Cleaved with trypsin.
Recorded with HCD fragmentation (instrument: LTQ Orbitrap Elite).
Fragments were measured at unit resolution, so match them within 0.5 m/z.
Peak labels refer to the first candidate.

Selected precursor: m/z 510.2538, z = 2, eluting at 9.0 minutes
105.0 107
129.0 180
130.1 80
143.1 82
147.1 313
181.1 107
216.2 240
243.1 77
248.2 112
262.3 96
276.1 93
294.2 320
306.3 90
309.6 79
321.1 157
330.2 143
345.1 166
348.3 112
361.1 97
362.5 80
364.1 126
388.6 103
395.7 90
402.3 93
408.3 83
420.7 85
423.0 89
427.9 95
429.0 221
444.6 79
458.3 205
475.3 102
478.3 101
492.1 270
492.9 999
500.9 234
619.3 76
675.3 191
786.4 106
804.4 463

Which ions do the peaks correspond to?
804.4 y7
147.1 y1
216.2 b2
458.3 y4-NH3
675.3 y6
129.0 y1-H2O
345.1 b3
330.2 y3-NH3
248.2 y2
786.4 y7-H2O
475.3 y4

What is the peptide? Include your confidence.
{"SQEAEQVTK": 0.99}

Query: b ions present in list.
b2 and b3.